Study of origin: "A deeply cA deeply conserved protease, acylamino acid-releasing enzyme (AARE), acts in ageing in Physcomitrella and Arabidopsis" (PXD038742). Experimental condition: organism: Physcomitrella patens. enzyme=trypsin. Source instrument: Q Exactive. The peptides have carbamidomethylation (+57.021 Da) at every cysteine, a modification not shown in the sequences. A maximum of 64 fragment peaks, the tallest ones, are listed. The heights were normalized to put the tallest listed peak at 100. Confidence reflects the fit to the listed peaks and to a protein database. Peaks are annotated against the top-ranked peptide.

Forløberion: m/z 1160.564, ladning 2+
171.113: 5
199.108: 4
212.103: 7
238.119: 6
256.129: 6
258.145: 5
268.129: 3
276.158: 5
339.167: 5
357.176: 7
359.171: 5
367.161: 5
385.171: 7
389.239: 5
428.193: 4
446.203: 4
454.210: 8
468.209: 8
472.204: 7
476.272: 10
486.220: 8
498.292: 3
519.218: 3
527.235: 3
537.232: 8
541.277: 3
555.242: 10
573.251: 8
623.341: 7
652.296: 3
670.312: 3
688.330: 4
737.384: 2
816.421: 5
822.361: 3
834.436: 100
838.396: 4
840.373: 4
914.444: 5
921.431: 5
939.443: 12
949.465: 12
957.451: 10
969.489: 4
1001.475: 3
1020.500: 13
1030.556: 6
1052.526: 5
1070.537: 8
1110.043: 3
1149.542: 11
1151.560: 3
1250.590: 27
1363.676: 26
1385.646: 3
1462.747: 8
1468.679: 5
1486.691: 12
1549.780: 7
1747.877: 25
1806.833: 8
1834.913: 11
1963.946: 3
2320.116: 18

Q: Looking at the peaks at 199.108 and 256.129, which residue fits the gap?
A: A residue mass of 57.021, that of glycine (G), matches the observed gap of 57.021.

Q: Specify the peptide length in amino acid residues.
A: Residues: 22.

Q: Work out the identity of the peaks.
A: 171.113 = a2, 199.108 = b2, 212.103 = internal PN, 238.119 = b3-H2O, 256.129 = b3, 258.145 = y2-H2O, 276.158 = y2, 339.167 = b4-H2O, 357.176 = b4, 359.171 = internal PNF, 385.171 = internal PGTE, 389.239 = y3, 446.203 = internal PNFS, 468.209 = b5-H2O, 472.204 = internal PGTES, 476.272 = y4, 486.220 = b5, 498.292 = internal PTSVI, 555.242 = b6-H2O, 573.251 = b6, 623.341 = y5, 652.296 = b7-H2O, 688.330 = internal PNFSIE, 737.384 = y6, 816.421 = y7-H2O, 834.436 = y7, 840.373 = b9-H2O, 939.443 = b10-H2O, 949.465 = y8, 957.451 = b10, 1020.500 = y9, 1052.526 = b11-H2O, 1070.537 = b11, 1110.043 = y21^2, 1149.542 = y10, 1151.560 = prec-H2O^2, 1250.590 = y11, 1363.676 = y12, 1462.747 = y13, 1468.679 = b15-H2O, 1486.691 = b15, 1549.780 = y14, 1747.877 = y16, 1834.913 = y17, 1963.946 = y18, 2320.116 = prec

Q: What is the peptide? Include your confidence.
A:
1. TPGTESPTSVITEADPNFSIEK, very high

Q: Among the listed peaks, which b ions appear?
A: b2, b3, b4, b5, b6, b10, b11 and b15.

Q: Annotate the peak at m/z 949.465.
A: That peak, m/z 949.465, is y8: the last 8 residues (DPNFSIEK), charge 1+.

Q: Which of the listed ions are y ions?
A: y2, y3, y4, y5, y6, y7, y8, y9, y10, y11, y12, y13, y14, y16, y17, y18 and y21.

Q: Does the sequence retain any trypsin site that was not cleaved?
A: None were missed.